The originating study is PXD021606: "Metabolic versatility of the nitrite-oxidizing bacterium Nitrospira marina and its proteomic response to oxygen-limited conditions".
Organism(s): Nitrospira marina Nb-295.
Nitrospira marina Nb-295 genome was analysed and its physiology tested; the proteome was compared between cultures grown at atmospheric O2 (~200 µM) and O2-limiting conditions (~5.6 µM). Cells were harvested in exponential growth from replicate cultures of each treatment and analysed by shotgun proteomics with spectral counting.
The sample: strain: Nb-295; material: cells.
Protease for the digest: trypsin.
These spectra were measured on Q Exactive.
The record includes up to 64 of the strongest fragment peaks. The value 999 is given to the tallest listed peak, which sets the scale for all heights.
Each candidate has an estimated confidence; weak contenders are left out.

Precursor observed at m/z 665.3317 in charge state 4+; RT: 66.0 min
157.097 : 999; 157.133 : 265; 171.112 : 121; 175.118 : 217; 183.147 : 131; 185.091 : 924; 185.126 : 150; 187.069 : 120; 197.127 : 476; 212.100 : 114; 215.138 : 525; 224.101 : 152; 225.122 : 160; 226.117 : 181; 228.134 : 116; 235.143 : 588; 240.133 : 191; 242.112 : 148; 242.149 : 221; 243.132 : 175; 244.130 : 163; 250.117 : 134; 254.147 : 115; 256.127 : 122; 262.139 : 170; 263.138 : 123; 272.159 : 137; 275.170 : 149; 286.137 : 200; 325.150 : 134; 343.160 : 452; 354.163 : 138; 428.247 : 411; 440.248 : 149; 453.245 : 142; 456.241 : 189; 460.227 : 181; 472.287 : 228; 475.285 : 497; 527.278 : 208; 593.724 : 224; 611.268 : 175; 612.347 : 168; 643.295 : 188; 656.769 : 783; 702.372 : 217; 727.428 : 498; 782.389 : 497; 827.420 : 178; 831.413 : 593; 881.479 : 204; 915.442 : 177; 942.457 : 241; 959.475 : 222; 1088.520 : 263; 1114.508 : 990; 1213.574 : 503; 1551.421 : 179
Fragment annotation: 157.097 a2; 185.091 b2; 242.149 int. GIA; 254.147 int. TGI-H2O; 256.127 int. PTG; 272.159 int. TGI; 275.170 y2; 286.137 b3; 325.150 b4-H2O; 343.160 b4; 428.247 a5; 440.248 int. PTGIA; 456.241 b5; 475.285 y4; 527.278 b6; 612.347 y5; 942.457 y8
Peptide call: SPTGIAVDKDGNIYVADTDNHSIQK, 0.90
Modified residues: none; Theoretical neutral mass: 2657.2933 Da; Precursor mass error: +1.7 ppm; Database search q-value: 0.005; Order not shown by the fragments: S1-P2, V7-D17, T18-N20, S22-I23, Q24-K25